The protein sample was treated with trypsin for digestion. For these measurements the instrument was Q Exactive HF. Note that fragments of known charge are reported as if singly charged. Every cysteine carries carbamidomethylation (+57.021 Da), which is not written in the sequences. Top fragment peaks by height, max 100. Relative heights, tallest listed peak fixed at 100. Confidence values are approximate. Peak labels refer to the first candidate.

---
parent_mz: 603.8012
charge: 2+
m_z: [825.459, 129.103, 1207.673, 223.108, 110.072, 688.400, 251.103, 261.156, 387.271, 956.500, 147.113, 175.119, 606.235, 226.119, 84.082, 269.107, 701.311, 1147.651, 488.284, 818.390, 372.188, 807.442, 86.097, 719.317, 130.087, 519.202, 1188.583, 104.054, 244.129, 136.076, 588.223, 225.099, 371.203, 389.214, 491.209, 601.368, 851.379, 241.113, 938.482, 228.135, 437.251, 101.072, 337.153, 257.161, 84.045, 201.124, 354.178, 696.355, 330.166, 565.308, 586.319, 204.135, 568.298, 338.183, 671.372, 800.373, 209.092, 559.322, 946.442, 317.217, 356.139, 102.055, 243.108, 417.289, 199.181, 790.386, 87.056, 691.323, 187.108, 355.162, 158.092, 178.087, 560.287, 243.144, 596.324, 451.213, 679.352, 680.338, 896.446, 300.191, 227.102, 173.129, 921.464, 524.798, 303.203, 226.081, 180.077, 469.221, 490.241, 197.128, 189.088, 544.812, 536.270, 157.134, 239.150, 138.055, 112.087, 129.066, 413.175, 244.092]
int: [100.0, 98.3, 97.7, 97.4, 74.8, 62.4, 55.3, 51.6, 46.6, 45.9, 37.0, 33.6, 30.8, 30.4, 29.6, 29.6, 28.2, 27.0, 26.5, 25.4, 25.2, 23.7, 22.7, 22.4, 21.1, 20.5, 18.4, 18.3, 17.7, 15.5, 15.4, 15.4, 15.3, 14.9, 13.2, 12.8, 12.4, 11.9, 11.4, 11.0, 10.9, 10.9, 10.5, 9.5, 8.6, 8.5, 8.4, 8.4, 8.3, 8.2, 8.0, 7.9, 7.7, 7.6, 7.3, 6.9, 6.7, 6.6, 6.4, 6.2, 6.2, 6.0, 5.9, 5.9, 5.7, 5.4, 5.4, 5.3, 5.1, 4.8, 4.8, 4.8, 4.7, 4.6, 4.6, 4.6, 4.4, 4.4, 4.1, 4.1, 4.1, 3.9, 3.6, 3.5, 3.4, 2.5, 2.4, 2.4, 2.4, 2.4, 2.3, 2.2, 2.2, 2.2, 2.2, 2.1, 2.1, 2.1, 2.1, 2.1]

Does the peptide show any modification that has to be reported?
No, nothing to report.

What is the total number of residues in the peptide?
Length: 10 residues.

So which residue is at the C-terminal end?
Lysine [K].

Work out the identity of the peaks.
84.045 (immonium Q-NH3), 84.082 (immonium K-NH3), 86.097 (immonium L/I), 87.056 (immonium N), 101.072 (immonium Q), 104.054 (immonium M), 110.072 (immonium H), 129.103 (y1-H2O), 130.087 (y1-NH3), 136.076 (immonium Y), 147.113 (y1), 173.129 (int(SI-CO)), 201.124 (int(SI)), 223.108 (a2), 225.099 (int(HS)), 228.135 (int(VQ)), 241.113 (int(MH-CO)), 243.108 (int(QN)), 243.144 (y2-H2O), 244.129 (y2-NH3), 251.103 (b2), 261.156 (y2), 269.107 (int(MH)), 300.191 (int(SIV)), 338.183 (int(HSI)), 356.139 (int(MHS)), 371.203 (y3-H2O), 372.188 (y3-NH3), 389.214 (y3), 437.251 (int(HSIV)), 469.221 (int(MHSI)), 488.284 (y4), 491.209 (a4), 519.202 (b4), 560.287 (y9²⁺), 588.223 (b5-H2O), 601.368 (y5), 606.235 (b5), 671.372 (y6-NH3), 688.400 (y6), 691.323 (a6), 701.311 (b6-H2O), 719.317 (b6), 800.373 (b7-H2O), 807.442 (y7-H2O), 818.390 (b7), 825.459 (y7), 938.482 (y8-H2O), 946.442 (b8), 956.500 (y8)

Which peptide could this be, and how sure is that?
{"SYMHSIVQNK": "confident, 99%"}

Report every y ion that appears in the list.
y1, y2, y3, y4, y5, y6, y7, y8 and y9.